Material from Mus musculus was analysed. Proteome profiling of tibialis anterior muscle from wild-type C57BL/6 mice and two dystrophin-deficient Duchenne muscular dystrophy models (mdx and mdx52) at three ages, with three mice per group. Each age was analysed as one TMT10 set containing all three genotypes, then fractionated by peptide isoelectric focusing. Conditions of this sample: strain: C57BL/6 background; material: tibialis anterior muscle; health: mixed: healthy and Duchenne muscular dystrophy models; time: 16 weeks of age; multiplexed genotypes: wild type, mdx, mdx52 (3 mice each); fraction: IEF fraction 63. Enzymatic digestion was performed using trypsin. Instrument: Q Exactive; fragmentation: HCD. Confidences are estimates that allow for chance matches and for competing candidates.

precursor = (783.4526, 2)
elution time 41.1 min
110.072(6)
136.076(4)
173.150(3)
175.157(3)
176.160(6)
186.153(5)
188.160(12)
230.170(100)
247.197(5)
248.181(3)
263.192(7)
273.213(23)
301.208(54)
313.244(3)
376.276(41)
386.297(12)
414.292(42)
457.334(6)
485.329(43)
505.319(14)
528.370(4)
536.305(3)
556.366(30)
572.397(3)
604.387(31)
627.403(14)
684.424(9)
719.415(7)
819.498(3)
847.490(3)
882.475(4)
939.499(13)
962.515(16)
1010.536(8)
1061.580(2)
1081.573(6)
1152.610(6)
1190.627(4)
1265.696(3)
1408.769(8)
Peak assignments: 136.076 is imm(Y), 230.170 is whole tag, 273.213 is a1, 301.208 is b1, 376.276 is y1, 386.297 is a2, 414.292 is b2, 457.334 is a3, 485.329 is b3, 505.319 is y2, 528.370 is a4, 556.366 is b4, 604.387 is y3, 627.403 is b5, 684.424 is b6, 719.415 is y4, 819.498 is a7, 847.490 is b7, 882.475 is y5, 939.499 is y6, 962.515 is b8, 1010.536 is y7, 1061.580 is b9, 1081.573 is y8, 1152.610 is y9, 1190.627 is b10, 1265.696 is y10
What it could be:
- [TMT6plex]-ALAAAGYDVEK[TMT6plex], almost certain
Modified residues: a TMT 6/10/11-plex tag on the N-terminus and a TMT 6/10/11-plex tag on K11 | Chemical formula: C65[13C]8H118N14[15N]2O21 | Calculated mass: 1564.8867 Da | Mass error: +2.5 ppm | Share of listed intensity explained: 88% | Backbone bonds with an ion: 10 of 10 | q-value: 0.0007 | Precursor neutral mass: 1564.891 Da | Residues the ladder does not order: none